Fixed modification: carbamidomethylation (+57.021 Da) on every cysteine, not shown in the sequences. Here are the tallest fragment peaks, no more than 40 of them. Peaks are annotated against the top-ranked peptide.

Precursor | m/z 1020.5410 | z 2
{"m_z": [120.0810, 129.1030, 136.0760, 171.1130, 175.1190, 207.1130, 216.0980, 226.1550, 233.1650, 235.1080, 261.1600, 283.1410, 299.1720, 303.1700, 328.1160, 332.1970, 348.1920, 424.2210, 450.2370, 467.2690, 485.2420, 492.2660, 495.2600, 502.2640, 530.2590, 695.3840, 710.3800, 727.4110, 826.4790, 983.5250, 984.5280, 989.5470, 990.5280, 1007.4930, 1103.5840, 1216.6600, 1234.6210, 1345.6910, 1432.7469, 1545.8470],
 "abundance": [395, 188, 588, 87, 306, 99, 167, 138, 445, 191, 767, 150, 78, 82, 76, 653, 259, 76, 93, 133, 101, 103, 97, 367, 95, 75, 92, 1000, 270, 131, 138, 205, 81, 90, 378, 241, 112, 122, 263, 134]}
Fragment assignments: {"120.0810": "imm. F", "136.0760": "imm. Y", "175.1190": "y1", "207.1130": "int(AY-CO)", "226.1550": "int(PK)", "233.1650": "a2", "235.1080": "int(AY)", "261.1600": "b2", "332.1970": "b3", "348.1920": "int(LAY)", "467.2690": "a4", "495.2600": "b4", "502.2640": "y4", "695.3840": "b6", "710.3800": "y6-NH3", "727.4110": "y6", "826.4790": "y7", "989.5470": "y8", "1103.5840": "y9", "1216.6600": "y10", "1432.7469": "y12"}
Proposed peptides:
1. FLAYLSEINYVPKPTER, probability 99%
Modifications: none; Calculated monoisotopic mass: 2039.0728 Da; Bond coverage: 12 of 16; From protein: Alpha-aminoadipate reductase (lys-3, Q1K933); Protein positions: 1131-1147; Protein's organism: Neurospora crassa; Measured neutral mass: 2039.067 Da

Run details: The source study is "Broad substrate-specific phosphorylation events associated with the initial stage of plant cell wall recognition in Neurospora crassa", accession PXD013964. The sample was obtained from Neurospora crassa. Conditions of this sample: strain: FGSC 2489; genotype: wild type; medium: Vogel's salts, pre-grown on 2% sucrose; treatment: D-galacturonic acid + L-rhamnose; dose: 1 mM each; time: 2 minute. Digestion protease: trypsin. MS instrument: Q Exactive.